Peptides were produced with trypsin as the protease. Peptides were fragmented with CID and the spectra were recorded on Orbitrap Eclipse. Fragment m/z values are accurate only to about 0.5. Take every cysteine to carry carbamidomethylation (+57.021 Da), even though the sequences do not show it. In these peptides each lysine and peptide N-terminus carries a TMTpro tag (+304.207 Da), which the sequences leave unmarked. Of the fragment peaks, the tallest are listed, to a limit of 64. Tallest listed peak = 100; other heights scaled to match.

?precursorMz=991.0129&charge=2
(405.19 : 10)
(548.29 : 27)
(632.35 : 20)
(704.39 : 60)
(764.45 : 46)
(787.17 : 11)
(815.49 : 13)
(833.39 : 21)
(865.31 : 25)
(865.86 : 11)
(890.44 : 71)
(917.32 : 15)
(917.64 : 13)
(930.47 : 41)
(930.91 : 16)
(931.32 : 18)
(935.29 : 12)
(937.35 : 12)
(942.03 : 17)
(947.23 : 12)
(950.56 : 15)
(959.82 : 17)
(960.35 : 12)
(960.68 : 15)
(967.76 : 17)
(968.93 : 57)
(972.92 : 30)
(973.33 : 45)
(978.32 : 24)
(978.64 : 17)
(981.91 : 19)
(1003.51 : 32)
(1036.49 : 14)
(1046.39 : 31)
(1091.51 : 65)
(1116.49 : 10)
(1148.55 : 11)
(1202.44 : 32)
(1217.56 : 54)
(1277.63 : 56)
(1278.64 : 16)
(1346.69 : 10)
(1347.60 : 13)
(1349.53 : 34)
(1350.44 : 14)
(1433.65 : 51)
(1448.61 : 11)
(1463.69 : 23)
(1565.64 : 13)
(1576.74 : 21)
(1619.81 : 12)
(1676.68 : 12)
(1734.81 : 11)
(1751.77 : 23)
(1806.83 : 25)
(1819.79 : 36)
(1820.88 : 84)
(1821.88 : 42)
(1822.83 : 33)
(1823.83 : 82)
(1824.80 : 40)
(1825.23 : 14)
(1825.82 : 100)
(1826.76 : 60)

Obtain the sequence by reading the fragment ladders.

The precursor m/z of 991.0129 at charge 2+ translates to a neutral mass of 1980.011 Da.

Reading the y ions from the C-terminus, with water plus a proton (19.018) as the start:
y 405.19: +386.17 = a gap of unknown composition
y 704.39: +299.20 = maybe L/I + W; order not shown
y 833.39: +129.00 = E
y 890.44: +57.05 = G
y 1003.51: +113.07 = L/I
y 1116.49: +112.98 = L/I
y 1217.56: +101.07 = T
y 1346.69: +129.13 = E
y 1433.65: +86.96 = S
y 1619.81: +186.16 = maybe W, or A + D, or E + G, or S + V; order not shown
How far from the last y ion to MH+? 361.21 = G with the terminal +304.21

b series, reading in from the N-terminus, initial value a proton (1.007):
b 548.29: +547.28 = maybe D + Q, or E + N, or G + W, or R + S, after taking off the terminal +304.21; order not shown
b 764.45: +216.16 = maybe D + T, or E + S; order not shown
b 865.31: +100.86 = T
b 1091.51: +226.20 = maybe E + P, or L/I + L/I; order not shown
b 1148.55: +57.04 = G
b 1277.63: +129.08 = E
b 1463.69: +186.06 = W
b 1576.74: +113.05 = L/I
b 1806.83: +230.09 = maybe D + D, or E + T, or M + V; order not shown
What remains between the final b ion and the whole peptide (MH+, less water)? 156.18 = R

These steps get as far as G<gap 186.16>SETLLGEWL<gap 230.09>R, leaving the gaps open. Leu and Ile weigh the same, so both are written L.

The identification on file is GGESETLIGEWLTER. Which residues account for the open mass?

The gap of 186.16 is GE, calculated 186.064.
The gap of 230.09 is TE, calculated 230.090.
Peptide mass: 1980.012 Da (calculated).

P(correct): 0.99
Assigned peaks: y7 = 890.44, b8 = 1091.51, y5 = 704.39, b10 = 1277.63, y10 = 1217.56, y12 = 1433.65, b5 = 764.45, y8 = 1003.51, b3 = 548.29, b14 = 1806.83, b6 = 865.31, b11 = 1463.69, b12 = 1576.74, y6 = 833.39, precursor-H2O++ = 981.91, b10 M+1 = 1278.64, y6-H2O = 815.49, y14 = 1619.81, b9 = 1148.55, y3 = 405.19, y9 = 1116.49, y11 = 1346.69